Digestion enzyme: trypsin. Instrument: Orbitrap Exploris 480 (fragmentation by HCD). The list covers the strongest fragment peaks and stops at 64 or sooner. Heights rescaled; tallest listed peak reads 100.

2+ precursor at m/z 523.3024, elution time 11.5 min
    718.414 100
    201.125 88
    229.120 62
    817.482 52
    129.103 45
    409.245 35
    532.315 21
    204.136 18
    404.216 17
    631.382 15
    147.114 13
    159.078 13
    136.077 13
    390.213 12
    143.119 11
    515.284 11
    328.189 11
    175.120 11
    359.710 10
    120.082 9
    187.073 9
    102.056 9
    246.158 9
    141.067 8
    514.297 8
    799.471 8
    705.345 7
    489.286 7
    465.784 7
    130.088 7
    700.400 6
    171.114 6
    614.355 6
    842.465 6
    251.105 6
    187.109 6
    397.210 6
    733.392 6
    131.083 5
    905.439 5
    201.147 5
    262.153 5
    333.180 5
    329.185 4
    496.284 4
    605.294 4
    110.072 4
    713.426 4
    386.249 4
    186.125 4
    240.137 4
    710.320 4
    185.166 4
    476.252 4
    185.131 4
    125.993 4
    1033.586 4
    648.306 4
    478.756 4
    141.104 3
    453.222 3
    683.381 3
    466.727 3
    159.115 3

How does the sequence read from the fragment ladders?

The precursor ion (m/z 523.3024, charge 2+) has a neutral mass of 1044.590 Da.

y series, C-terminal end first, starting from the mass of water plus a proton (19.018):
y1 147.114: +128.096 = K
y2 204.136: +57.022 = G
y3 333.180: +129.044 = E
y4 404.216: +71.036 = A
y5 532.315: +128.099 = K
y6 631.382: +99.067 = V
y7 718.414: +87.032 = S
y8 817.482: +99.068 = V
Subtract the last y ion from the whole peptide (MH+): 228.12 = a gap that fits D + L/I, or E + V (order open)

b ions: N-terminus first, starting mass one proton (1.007):
b2 229.120: +228.113 = a gap that fits D + L/I, or E + V, or M + P (order open)
b3 328.189: +99.069 = V
b 713.426: +385.237 = a gap, not read here
b 842.465: +129.039 = E
Subtracting water and the last b ion from MH+: 185.12 = a gap that fits G + K (order open)

The steps fix [gap 228.113]VSVKAEGK, where a mass stands for residues that they leave open.

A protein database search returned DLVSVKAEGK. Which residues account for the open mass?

- DL: calculated 228.111, observed 228.113
Its calculated mass is 1044.582 Da, and the precursor gives 1044.590.

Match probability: 0.99
What each peak is: imm(E) 102.056 | y_1-H2O 129.103 | y_1-NH3 130.088 | y_1 147.114 | internal EG-CO 159.078 | y_2-H2O 186.125 | internal EG 187.073 | y_2-NH3 187.109 | a_2 201.125 | y_2 204.136 | b_2 229.120 | b_3 328.189 | internal KAE 329.185 | y_3 333.180 | y_7++ 359.710 | b_4-H2O 397.210 | y_4 404.216 | y_8++ 409.245 | y_9++ 465.784 | b_5-H2O 496.284 | y_5-NH3 515.284 | y_5 532.315 | y_6-NH3 614.355 | y_6 631.382 | y_7-H2O 700.400 | b_7 713.426 | y_7 718.414 | y_8-H2O 799.471 | y_8 817.482 | b_8 842.465